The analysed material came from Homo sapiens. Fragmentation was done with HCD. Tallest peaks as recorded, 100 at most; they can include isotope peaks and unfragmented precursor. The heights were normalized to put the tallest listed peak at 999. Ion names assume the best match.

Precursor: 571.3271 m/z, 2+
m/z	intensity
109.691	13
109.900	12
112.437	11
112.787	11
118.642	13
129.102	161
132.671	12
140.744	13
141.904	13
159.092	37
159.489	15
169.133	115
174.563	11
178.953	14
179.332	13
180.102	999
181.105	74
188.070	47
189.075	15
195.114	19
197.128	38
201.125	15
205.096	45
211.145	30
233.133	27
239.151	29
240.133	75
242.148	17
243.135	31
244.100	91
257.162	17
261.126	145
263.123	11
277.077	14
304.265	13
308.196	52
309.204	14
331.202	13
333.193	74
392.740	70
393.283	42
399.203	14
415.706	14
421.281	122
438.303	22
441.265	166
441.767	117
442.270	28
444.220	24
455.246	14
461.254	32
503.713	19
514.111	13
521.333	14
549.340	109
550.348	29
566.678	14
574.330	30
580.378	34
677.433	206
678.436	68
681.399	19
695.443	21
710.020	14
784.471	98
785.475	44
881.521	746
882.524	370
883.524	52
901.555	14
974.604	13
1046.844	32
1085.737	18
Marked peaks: {"205.096": "y1", "333.193": "y2", "461.254": "y3", "574.330": "y4", "784.471": "y6", "392.740": "y6 2+", "881.521": "y7", "441.265": "y7 2+", "261.126": "b2", "681.399": "b6", "444.220": "y3-NH3", "197.128": "b2-CH4SO", "233.133": "a2", "308.196": "int(PPL)", "421.281": "int(PPLI)", "549.340": "int(PPLIQ)", "580.378": "int(PLIQK)", "677.433": "int(PPLIQK)", "159.092": "imm. W", "441.767": "y7 2+ isotope", "442.270": "y7 2+ 2nd isotope", "550.348": "int(PPLIQ) isotope", "678.436": "int(PPLIQK) isotope", "785.475": "y6 isotope", "882.524": "y7 isotope", "883.524": "y7 2nd isotope"}
Rank 1: LM[+15.9949]PPLIQKW
How sure: very high
PTMs: oxidation on M2
Error: +2.7 ppm
Order not fixed by the main ion series: L1-M2, P4-L5